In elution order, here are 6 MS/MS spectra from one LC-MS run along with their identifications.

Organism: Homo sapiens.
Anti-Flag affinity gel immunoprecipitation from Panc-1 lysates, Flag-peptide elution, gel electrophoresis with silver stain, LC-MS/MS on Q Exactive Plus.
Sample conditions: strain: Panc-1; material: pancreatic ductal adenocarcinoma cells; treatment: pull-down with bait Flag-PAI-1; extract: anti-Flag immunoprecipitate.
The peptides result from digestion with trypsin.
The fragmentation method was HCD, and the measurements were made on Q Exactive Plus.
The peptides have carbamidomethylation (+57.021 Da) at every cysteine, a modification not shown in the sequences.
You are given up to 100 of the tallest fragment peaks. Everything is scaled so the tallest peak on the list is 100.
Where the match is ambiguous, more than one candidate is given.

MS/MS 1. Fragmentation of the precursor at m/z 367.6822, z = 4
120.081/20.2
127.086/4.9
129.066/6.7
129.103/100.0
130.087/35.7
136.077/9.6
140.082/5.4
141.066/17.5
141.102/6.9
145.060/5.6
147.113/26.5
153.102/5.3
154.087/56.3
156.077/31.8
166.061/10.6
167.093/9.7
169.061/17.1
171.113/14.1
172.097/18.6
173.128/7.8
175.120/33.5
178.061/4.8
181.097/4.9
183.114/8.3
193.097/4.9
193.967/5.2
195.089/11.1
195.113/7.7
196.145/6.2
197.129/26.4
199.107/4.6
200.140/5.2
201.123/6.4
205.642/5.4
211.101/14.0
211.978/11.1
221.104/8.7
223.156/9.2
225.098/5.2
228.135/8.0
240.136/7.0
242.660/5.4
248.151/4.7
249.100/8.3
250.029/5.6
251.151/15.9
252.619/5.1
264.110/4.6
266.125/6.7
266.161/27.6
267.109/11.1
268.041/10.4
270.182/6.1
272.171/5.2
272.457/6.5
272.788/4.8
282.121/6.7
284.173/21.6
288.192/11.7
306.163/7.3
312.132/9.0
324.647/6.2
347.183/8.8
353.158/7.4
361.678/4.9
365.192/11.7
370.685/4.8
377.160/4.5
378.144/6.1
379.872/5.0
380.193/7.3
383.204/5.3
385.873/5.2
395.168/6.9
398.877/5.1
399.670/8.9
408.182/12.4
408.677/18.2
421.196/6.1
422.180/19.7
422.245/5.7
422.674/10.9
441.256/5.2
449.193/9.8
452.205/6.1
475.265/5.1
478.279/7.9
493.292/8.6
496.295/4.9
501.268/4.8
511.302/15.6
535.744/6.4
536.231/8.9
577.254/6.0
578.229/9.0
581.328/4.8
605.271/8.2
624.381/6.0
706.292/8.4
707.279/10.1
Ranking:
#1 KYSCDRSSSIHK (90%)
Intensity explained: 22% | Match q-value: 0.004 | From protein: Dystonin (DST, Q03001) | Measured neutral mass: 1466.700 Da
Ions assigned:
  129.10 y1-H2O
  130.09 y1-NH3
  266.16 y2-H2O
  147.11 y1
  284.17 y2
  449.19 b7²⁺
  136.08 imm Y
  536.23 b9²⁺
  181.10 b3-H2O²⁺

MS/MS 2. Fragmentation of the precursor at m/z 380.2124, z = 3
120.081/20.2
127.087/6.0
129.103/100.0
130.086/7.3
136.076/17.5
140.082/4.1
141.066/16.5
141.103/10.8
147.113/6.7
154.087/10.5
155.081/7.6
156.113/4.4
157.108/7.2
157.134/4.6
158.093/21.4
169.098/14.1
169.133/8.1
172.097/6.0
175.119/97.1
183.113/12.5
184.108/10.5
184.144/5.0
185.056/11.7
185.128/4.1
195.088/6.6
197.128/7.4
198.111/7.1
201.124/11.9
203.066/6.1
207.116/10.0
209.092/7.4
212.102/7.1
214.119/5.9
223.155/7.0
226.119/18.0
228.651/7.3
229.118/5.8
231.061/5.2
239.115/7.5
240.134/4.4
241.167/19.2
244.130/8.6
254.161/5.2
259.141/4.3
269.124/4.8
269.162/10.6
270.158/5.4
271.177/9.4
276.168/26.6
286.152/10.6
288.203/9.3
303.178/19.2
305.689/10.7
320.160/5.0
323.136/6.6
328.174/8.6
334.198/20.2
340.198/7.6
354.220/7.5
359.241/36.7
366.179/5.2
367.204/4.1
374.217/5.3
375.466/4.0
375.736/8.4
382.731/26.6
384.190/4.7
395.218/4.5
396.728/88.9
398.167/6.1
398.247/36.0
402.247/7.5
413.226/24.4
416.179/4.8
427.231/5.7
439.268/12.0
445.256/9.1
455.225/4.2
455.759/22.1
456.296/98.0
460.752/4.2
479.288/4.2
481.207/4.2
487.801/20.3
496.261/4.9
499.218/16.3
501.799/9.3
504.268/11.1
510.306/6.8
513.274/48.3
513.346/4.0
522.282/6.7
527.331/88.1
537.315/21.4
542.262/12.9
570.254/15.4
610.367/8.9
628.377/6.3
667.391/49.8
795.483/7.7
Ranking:
#1 LEATGGPIPQR (95%)
Intensity explained: 21% | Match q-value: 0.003 | From protein: Centrosome-associated protein CEP250 (CEP250, Q9BV73) | Measured neutral mass: 1137.615 Da
Ions assigned:
  175.12 y1
  667.39 y6
  513.27 y10²⁺
  158.09 y1-NH3
  334.20 y6²⁺
  303.18 y2
  504.27 y10-H2O²⁺
  305.69 y5²⁺
  286.15 y2-NH3
  610.37 y5
  157.11 y1-H2O
  212.10 internal GGP

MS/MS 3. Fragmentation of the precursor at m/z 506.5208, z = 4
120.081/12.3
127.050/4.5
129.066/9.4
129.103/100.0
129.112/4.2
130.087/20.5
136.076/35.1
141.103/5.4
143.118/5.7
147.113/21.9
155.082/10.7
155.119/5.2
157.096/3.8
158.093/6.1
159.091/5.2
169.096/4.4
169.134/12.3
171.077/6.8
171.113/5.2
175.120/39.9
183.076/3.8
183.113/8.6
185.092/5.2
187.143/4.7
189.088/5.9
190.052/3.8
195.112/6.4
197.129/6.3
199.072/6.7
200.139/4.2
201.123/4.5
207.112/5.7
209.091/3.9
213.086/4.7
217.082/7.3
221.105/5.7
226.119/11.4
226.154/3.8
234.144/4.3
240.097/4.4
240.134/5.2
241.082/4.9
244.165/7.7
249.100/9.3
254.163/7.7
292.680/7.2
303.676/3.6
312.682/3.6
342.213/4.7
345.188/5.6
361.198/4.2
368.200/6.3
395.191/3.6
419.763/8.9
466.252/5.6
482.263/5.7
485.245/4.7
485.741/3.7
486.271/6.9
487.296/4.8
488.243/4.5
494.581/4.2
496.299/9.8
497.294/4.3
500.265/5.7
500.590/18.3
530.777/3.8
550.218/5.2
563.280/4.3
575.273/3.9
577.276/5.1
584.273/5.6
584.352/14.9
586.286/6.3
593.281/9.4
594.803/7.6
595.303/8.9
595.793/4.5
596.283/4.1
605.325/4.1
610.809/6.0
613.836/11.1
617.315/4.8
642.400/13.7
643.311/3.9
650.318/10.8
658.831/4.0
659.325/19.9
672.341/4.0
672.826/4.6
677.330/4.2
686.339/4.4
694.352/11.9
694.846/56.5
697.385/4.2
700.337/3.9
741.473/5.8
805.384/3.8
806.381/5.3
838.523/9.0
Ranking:
#1 RPNKQEESESPVERPLK (99%)
Intensity explained: 27% | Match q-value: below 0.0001 | From protein: SRSF protein kinase 1 (SRPK1, Q96SB4) | Measured neutral mass: 2022.054 Da
Ions assigned:
  129.10 y1-H2O
  147.11 y1
  130.09 y1-NH3
  642.40 y5
  496.30 b4
  593.28 b10²⁺
  838.52 y7
  419.76 y7²⁺
  254.16 b2
  368.20 b3
  741.47 y6
  584.27 b10-H2O²⁺
  485.25 b8²⁺
  129.11 a1
  303.68 b5-H2O²⁺
  312.68 b5²⁺

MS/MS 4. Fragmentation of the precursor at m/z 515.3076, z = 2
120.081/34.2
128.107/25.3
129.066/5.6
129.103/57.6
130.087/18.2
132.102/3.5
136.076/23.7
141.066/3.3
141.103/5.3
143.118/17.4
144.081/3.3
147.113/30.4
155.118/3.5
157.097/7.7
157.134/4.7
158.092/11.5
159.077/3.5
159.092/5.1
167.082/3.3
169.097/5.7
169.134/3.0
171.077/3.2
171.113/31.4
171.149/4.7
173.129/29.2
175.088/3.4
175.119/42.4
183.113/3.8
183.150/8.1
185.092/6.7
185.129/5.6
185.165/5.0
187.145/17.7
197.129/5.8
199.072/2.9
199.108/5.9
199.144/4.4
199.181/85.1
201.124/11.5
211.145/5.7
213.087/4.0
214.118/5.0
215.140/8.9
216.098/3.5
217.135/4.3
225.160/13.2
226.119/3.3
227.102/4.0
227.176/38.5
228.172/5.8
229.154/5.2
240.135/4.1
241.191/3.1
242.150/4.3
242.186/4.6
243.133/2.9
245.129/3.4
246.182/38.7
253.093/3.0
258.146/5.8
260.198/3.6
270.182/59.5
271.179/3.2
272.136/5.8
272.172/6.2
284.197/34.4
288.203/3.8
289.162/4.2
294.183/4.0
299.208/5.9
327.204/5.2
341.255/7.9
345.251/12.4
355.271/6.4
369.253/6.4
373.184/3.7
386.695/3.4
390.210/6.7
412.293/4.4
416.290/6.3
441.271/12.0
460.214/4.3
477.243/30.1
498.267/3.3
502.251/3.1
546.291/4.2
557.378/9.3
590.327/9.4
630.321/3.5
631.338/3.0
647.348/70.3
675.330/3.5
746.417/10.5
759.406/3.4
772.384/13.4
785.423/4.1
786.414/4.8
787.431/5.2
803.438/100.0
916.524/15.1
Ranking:
#1 ILGVGISTGGR (99%)
Intensity explained: 46% | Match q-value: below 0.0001 | From protein: Bifunctional UDP-N-acetylglucosamine 2-epimerase/N-acetylmannosamine kinase (GNE, Q9Y223) | Measured neutral mass: 1028.601 Da
Ions assigned:
  803.44 y9
  199.18 a2
  647.35 y7
  270.18 internal LGV
  175.12 y1
  227.18 b2
  284.20 b3
  477.24 y5
  916.52 y10
  158.09 y1-NH3
  746.42 y8
  590.33 y6
  390.21 y4
  272.14 y3-NH3
  258.15 internal GIS
  327.20 internal LGVG
  214.12 internal GVG
  786.41 y9-NH3
  460.21 y5-NH3
  289.16 y3
  785.42 y9-H2O
  240.14 internal GIS-H2O
  373.18 y4-NH3
  630.32 y7-NH3
  216.10 internal TGG

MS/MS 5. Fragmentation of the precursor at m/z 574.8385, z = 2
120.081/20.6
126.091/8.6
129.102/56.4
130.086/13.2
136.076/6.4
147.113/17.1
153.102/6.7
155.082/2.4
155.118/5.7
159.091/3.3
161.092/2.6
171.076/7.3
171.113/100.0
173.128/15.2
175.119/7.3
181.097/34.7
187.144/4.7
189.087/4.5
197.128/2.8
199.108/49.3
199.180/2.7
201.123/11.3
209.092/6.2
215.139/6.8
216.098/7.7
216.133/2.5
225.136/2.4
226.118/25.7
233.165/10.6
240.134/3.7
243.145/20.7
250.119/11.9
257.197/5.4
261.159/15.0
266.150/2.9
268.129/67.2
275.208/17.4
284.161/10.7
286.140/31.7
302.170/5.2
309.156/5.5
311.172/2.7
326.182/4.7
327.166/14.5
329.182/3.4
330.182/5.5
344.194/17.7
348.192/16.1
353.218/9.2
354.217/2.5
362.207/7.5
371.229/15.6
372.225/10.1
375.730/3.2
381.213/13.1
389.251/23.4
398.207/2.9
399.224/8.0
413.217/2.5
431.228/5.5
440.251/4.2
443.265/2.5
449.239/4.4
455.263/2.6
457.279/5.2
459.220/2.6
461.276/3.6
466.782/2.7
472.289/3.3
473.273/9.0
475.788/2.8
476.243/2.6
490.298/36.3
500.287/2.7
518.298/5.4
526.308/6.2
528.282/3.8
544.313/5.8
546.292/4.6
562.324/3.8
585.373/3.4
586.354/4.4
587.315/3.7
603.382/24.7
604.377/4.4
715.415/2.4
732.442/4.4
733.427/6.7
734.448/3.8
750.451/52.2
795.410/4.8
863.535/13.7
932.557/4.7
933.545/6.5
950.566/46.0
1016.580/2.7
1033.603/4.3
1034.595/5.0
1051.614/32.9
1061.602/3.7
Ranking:
#1 KVVYLEELR (90%)
Intensity explained: 10% | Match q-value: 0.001 | From protein: Unconventional myosin-XV (MYO15A, Q9UKN7) | Measured neutral mass: 1147.662 Da
Ions assigned:
  490.30 b4
  603.38 b5
  473.27 b4-NH3
  175.12 y1
  136.08 imm Y
  546.29 y4
  732.44 b6
  586.35 b5-NH3
  528.28 y4-H2O
  585.37 b5-H2O
  472.29 b4-H2O
  715.42 b6-NH3

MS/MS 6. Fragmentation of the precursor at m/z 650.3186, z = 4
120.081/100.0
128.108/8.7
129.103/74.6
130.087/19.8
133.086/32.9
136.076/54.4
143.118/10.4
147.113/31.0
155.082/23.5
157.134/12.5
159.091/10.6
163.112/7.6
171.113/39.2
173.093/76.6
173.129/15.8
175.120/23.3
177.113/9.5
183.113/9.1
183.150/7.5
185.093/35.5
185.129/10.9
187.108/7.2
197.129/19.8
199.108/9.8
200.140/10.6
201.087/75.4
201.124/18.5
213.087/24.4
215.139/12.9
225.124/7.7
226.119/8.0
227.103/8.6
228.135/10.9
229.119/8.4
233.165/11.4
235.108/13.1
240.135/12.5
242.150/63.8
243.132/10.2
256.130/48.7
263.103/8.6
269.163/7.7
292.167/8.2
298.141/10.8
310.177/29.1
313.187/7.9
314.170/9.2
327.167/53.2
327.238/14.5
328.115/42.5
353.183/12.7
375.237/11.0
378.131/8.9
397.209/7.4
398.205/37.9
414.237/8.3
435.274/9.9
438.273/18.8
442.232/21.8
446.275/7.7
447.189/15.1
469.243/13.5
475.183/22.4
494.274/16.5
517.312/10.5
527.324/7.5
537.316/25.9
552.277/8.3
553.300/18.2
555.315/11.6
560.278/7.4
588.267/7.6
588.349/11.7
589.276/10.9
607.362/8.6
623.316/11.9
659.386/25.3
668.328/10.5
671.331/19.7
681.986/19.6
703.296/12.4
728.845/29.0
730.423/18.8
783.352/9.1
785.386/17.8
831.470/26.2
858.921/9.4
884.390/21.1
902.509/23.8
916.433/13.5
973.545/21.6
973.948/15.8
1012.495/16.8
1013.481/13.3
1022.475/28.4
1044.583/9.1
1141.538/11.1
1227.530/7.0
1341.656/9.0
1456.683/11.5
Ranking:
#1 AELGALPDDFIDSLEKTDDDKYK (99%)
Intensity explained: 50% | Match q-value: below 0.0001 | From protein: Neurolysin, mitochondrial (NLN, Q9BYT8) | Measured neutral mass: 2597.245 Da
Ions assigned:
  120.08 imm F
  173.09 a2
  201.09 b2
  129.10 y1-H2O
  242.15 internal LGA
  136.08 imm Y
  328.12 internal PDD
  147.11 y1
  310.18 y2
  728.85 y12²⁺
  1022.48 y17²⁺
  475.18 internal PDDF
  442.23 b5
  130.09 y1-NH3
  671.33 y11²⁺
  681.99 y17³⁺
  438.27 y3
  553.30 y4
  785.39 y13²⁺
  1012.50 y8
  973.95 y16²⁺
  916.43 y15²⁺
  353.18 b4-H2O
  703.30 internal PDDFID
  555.32 b6
  1456.68 y12
  1141.54 y9
  668.33 y5
  858.92 y14²⁺
  314.17 b3
  783.35 y6
  1341.66 y11
  378.13 internal DDF
  414.24 a5
  292.17 y2-H2O
  588.27 internal PDDFI
  527.32 a6
  397.21 internal ALPD